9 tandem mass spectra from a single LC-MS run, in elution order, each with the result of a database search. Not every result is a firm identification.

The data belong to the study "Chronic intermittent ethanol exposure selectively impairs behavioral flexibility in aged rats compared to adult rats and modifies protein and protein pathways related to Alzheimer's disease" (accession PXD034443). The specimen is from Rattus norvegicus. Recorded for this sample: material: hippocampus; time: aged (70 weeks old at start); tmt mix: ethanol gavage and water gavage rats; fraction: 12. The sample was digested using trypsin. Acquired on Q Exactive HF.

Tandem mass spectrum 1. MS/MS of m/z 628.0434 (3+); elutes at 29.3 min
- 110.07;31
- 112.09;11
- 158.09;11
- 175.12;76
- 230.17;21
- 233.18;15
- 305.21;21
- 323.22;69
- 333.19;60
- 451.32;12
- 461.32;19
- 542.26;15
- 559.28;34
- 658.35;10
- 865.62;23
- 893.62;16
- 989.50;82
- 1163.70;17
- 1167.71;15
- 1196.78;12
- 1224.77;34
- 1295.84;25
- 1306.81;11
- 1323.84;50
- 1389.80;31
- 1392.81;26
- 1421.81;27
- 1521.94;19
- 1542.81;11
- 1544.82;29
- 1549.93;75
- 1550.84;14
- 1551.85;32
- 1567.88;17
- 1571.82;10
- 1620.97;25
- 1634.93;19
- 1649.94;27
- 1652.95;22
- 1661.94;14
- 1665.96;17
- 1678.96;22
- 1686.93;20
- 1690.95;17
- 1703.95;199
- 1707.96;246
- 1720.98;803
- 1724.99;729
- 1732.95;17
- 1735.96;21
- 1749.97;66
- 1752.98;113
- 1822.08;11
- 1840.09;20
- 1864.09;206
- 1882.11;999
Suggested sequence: (+304.21)-RK(+304.21)PAYVPEASR (0.90)
Mods: a TMTpro tag on the N-terminus and a TMTpro tag on K2
Cleavages seen: 7 of 10
From protein: Numb-like protein (Numbl, A1L1I3)
Protein positions: 52-62
Measured neutral mass: 1881.108 Da
Order not fixed by the main ion series: P3-Y5, P7-E8
Explained peaks: 112.09 (imm. R-NH3) | 158.09 (y1-NH3) | 175.12 (y1) | 305.21 (cleaved tag) | 333.19 (y3) | 461.32 (b1) | 542.26 (y5-NH3) | 559.28 (y5) | 658.35 (y6) | 865.62 (a2) | 893.62 (b2) | 989.50 (y9) | 1196.78 (a5) | 1224.77 (b5) | 1295.84 (a6) | 1306.81 (b6-NH3) | 1323.84 (b6) | 1421.81 (y10) | 1521.94 (a8) | 1549.93 (b8) | 1620.97 (b9) | 1882.11 (p)

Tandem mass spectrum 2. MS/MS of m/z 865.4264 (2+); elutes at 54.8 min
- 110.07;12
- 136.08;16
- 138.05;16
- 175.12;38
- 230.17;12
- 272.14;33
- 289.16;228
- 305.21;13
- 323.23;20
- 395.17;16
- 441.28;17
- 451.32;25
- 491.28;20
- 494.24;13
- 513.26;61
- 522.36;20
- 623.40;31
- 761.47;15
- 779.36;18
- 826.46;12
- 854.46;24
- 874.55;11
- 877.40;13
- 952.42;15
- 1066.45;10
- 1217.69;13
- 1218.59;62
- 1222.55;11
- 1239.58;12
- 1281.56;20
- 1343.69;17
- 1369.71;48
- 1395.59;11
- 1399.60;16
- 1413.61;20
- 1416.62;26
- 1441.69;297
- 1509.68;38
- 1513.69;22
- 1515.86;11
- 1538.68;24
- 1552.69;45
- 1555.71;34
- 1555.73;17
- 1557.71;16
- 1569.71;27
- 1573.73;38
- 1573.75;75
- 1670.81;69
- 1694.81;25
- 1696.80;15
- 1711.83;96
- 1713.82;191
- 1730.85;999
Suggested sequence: (+304.21)-ADIVENQVMDNR plus a sodium ion in place of a proton (+21.982 Da), site not determined (0.40)
Measured neutral mass: 1728.838 Da
Explained peaks: 175.12 (y1) | 272.14 (y2-NH3) | 289.16 (y2) | 305.21 (cleaved tag) | 491.28 (b2) | 826.46 (a5) | 854.46 (b5) | 1222.55 (y10-NH3) | 1239.58 (y10) | 1441.69 (b10) | 1555.73 (b11)

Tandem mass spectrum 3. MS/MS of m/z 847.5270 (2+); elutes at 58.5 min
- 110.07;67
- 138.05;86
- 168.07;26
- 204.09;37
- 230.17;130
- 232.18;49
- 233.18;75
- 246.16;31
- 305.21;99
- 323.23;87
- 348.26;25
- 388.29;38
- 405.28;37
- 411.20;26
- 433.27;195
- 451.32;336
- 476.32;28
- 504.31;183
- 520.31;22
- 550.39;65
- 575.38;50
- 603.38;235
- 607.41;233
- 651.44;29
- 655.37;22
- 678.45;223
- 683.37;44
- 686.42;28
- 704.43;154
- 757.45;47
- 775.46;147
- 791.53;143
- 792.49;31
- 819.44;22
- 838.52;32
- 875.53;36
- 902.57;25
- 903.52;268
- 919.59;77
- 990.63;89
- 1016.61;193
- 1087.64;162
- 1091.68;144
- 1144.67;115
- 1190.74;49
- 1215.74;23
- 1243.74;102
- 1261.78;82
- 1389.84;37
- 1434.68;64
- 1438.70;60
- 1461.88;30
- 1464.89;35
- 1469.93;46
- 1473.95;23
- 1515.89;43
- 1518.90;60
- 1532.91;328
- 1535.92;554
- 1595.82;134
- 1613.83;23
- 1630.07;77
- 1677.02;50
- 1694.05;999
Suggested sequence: (+304.21)-QAVTAQLAGVK(+304.21) (0.99)
Mods: a TMTpro tag on the N-terminus and a TMTpro tag on K11
Cleavages seen: 10 of 10
From protein: Tudor domain-containing protein 7 (Tdrd7, Q9R1R4)
Protein positions: 1033-1043
Measured neutral mass: 1693.039 Da
Order not fixed by the main ion series: none
Explained peaks: 305.21 (cleaved tag) | 405.28 (a1) | 433.27 (b1) | 451.32 (y1) | 476.32 (a2) | 504.31 (b2) | 550.39 (y2) | 575.38 (a3) | 603.38 (b3) | 607.41 (y3) | 678.45 (y4) | 686.42 (b4-H2O) | 704.43 (b4) | 757.45 (b5-H2O) | 775.46 (b5) | 791.53 (y5) | 838.52 (p-H2O++) | 875.53 (a6) | 902.57 (y6-NH3) | 903.52 (b6) | 919.59 (y6) | 990.63 (y7) | 1016.61 (b7) | 1087.64 (b8) | 1091.68 (y8) | 1144.67 (b9) | 1190.74 (y9) | 1215.74 (a10) | 1243.74 (b10) | 1261.78 (y10) | 1694.05 (p)

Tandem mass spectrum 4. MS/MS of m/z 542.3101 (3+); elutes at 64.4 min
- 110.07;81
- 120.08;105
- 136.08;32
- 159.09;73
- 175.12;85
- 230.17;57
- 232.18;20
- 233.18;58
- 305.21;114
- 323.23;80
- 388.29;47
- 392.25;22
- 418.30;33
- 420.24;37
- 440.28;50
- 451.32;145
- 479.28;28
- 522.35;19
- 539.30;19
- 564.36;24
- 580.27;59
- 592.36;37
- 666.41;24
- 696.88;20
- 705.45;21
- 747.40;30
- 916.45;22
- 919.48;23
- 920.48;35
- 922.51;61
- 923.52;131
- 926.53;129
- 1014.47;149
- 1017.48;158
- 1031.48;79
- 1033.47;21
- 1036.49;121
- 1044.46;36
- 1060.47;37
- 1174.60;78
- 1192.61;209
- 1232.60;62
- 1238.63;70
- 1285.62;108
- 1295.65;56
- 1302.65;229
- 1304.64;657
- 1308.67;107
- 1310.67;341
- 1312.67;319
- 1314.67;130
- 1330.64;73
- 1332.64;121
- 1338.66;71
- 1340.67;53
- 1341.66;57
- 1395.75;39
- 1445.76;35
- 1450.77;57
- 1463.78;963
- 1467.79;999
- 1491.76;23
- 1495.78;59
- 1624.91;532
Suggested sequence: (+304.21)-SSIIFAGGDK(+304.21) + a sodium ion in place of a proton (+21.982 Da) (site open) (0.35)
Measured neutral mass: 1623.908 Da
Explained peaks: 120.08 (imm. F) | 305.21 (cleaved tag) | 392.25 (b1) | 451.32 (y1) | 479.28 (b2) | 564.36 (a3) | 592.36 (b3) | 705.45 (b4) | 920.48 (y6) | 1174.60 (b9) | 1624.91 (p)

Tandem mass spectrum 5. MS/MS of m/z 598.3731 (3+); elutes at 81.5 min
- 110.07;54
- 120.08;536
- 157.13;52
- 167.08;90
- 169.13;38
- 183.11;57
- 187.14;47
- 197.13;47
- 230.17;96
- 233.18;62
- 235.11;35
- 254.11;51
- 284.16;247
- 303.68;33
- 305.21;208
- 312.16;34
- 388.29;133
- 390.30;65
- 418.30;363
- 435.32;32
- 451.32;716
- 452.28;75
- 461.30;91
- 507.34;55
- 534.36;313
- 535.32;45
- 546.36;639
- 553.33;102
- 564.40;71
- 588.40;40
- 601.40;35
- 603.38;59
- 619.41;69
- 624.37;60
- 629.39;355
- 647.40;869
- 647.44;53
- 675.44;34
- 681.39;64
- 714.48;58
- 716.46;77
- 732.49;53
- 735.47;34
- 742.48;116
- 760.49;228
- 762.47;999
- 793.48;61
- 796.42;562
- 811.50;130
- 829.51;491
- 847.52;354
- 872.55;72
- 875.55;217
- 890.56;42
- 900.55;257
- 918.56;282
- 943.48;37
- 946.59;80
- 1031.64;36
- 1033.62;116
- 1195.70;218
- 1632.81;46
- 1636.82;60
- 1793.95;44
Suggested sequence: (+304.21)-IQTLSAIDT(-18.01)IK(+304.21) (0.80) or (+304.21)-IQTLSAID(-18.01)TIK(+304.21) (0.10)
From protein: Galectin (Lgalsl, B4F7A3)
Protein positions: 323-333
Measured neutral mass: 1792.097 Da
Explained peaks (top candidate): 169.13 (internal T(-18.01)I-CO) | 197.13 (internal T(-18.01)I) | 305.21 (cleaved tag) | 312.16 (internal IDT(-18.01)) | 390.30 (a1) | 418.30 (b1) | 451.32 (y1) | 546.36 (b2) | 564.40 (y2) | 619.41 (a3) | 629.39 (b3-H2O) | 647.40 (b3) | 647.44 (y3) | 732.49 (a4) | 742.48 (b4-H2O) | 760.49 (b4) | 762.47 (y4) | 829.51 (b5-H2O) | 847.52 (b5) | 875.55 (y5) | 890.56 (a6) | 900.55 (b6-H2O) | 918.56 (b6) | 946.59 (y6) | 1031.64 (b7) | 1033.62 (y7)

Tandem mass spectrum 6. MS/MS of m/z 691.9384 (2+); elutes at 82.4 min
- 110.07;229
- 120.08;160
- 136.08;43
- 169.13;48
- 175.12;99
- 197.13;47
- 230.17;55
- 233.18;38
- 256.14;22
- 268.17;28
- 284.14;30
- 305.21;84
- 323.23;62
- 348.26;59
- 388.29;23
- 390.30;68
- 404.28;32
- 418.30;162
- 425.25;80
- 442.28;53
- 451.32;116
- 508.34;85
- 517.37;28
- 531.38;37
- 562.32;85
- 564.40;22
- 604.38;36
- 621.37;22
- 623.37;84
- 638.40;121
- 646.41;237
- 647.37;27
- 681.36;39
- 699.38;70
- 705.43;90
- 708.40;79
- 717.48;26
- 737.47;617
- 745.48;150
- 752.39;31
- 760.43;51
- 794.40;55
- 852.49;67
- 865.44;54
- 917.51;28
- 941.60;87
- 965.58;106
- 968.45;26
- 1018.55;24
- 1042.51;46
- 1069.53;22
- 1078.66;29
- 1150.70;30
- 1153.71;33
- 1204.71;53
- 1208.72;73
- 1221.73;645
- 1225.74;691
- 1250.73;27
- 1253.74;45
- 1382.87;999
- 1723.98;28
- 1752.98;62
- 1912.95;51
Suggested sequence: (+304.21)-LLDVPVPVAR (0.99)
Mods: a TMTpro tag on the N-terminus
Cleavages seen: 6 of 9
From protein: Dynamin-1-like protein (Dnm1l, O35303)
Protein positions: 644-653
Measured neutral mass: 1381.862 Da
Order not fixed by the main ion series: P5-V6, P7-A9
Explained peaks: 175.12 (y1) | 268.17 (internal PVA) | 305.21 (cleaved tag) | 390.30 (a1) | 418.30 (b1) | 425.25 (y4-NH3) | 442.28 (y4) | 531.38 (b2) | 621.37 (y6-NH3) | 638.40 (y6) | 646.41 (b3) | 717.48 (a4) | 737.47 (y7) | 745.48 (b4) | 852.49 (y8) | 941.60 (b6) | 965.58 (y9) | 1382.87 (p)

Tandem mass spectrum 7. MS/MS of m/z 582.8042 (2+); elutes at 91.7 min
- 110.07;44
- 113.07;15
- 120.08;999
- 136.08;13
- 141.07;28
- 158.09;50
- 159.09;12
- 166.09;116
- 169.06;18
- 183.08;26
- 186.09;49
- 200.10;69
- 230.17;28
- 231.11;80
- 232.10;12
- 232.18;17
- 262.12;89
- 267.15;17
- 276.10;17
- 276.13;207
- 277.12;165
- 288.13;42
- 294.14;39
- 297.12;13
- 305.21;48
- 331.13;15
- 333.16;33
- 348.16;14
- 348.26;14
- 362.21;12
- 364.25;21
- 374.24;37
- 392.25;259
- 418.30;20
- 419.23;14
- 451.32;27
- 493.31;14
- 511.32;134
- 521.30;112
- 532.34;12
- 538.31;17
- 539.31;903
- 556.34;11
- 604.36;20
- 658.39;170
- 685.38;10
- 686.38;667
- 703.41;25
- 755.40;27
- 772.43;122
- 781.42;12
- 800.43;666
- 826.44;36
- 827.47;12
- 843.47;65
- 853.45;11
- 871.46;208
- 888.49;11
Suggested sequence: (+304.21)-SFFNAQF (0.99)
Mods: a TMTpro tag on the N-terminus
Cleavages seen: 6 of 6
Measured neutral mass: 1163.594 Da
Order not fixed by the main ion series: none
Explained peaks: 120.08 (imm. F) | 158.09 (internal NA-CO) | 166.09 (y1) | 186.09 (internal NA) | 200.10 (internal AQ) | 262.12 (internal FN) | 276.13 (y2-H2O) | 277.12 (y2-NH3) | 294.14 (y2) | 305.21 (cleaved tag) | 333.16 (internal FNA) | 348.16 (y3-NH3) | 364.25 (a1) | 392.25 (b1) | 511.32 (a2) | 521.30 (b2-H2O) | 539.31 (b2) | 658.39 (a3) | 686.38 (b3) | 772.43 (a4) | 800.43 (b4) | 843.47 (a5) | 853.45 (b5-H2O) | 871.46 (b5)

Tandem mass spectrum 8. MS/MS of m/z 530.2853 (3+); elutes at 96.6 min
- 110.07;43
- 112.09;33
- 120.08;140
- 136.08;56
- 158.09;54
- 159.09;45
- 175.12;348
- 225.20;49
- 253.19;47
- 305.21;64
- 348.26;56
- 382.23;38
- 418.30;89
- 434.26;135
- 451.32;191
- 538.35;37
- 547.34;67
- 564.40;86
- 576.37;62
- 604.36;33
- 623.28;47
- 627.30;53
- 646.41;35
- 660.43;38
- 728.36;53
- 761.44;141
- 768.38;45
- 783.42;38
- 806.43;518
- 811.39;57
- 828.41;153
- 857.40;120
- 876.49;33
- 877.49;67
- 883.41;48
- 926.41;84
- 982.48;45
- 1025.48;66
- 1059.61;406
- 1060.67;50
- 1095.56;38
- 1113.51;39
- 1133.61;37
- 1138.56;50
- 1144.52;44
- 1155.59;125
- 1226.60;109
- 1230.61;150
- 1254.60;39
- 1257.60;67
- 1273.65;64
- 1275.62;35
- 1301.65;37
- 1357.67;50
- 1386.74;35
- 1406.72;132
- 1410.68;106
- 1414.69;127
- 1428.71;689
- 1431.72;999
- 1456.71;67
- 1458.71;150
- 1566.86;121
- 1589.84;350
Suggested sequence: (+304.21)-EIVDWFNALR plus a sodium ion in place of a proton (+21.982 Da), site not determined (0.90)
Measured neutral mass: 1587.834 Da
Explained peaks: 112.09 (imm. R-NH3) | 120.08 (imm. F) | 158.09 (y1-NH3) | 159.09 (imm. W) | 175.12 (y1) | 305.21 (cleaved tag) | 434.26 (b1) | 547.34 (b2) | 646.41 (b3) | 783.42 (b4) | 806.43 (y6) | 926.41 (y7-NH3) | 1025.48 (y8-NH3) | 1138.56 (y9-NH3) | 1155.59 (y9) | 1230.61 (b7) | 1273.65 (a8) | 1301.65 (b8)

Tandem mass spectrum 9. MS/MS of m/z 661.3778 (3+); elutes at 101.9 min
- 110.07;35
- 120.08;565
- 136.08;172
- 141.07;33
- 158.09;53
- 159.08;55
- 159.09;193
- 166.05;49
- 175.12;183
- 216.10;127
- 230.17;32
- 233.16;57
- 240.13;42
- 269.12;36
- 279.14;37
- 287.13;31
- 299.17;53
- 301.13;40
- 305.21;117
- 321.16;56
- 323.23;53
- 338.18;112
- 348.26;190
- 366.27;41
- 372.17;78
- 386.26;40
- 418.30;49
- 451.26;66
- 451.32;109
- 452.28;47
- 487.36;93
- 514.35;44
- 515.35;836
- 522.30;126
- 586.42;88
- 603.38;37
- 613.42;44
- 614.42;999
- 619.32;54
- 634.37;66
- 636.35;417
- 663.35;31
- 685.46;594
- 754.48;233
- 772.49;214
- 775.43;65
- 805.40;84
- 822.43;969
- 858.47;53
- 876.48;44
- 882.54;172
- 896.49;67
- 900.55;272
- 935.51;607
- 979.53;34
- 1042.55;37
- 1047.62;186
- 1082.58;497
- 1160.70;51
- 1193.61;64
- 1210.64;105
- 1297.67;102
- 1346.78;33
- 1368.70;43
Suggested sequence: (+304.21)-PLVASQFLWNALYR (0.99)
Mods: a TMTpro tag on the N-terminus
Cleavages seen: 12 of 13
From protein: Protein-lysine N-trimethyltransferase SMYD5 (Smyd5, D3ZII8)
Protein positions: 53-66
Measured neutral mass: 1981.112 Da
Order not fixed by the main ion series: P1-L2
Explained peaks: 120.08 (imm. F) | 136.08 (imm. Y) | 141.07 (internal AS-H2O) | 158.09 (y1-NH3) | 159.08 (internal AS) | 159.09 (imm. W) | 175.12 (y1) | 216.10 (internal SQ) | 269.12 (internal ASQ-H2O) | 287.13 (internal ASQ) | 299.17 (internal NAL) | 301.13 (internal WN) | 305.21 (cleaved tag) | 321.16 (y2-NH3) | 338.18 (y2) | 372.17 (internal WNA) | 451.26 (y3) | 487.36 (a2) | 515.35 (b2) | 522.30 (y4) | 586.42 (a3) | 614.42 (b3) | 619.32 (y5-NH3) | 636.35 (y5) | 685.46 (b4) | 754.48 (b5-H2O) | 772.49 (b5) | 805.40 (y6-NH3) | 822.43 (y6) | 882.54 (b6-H2O) | 900.55 (b6) | 935.51 (y7) | 1047.62 (b7) | 1082.58 (y8) | 1160.70 (b8) | 1193.61 (y9-NH3) | 1210.64 (y9) | 1297.67 (y10) | 1346.78 (b9) | 1368.70 (y11)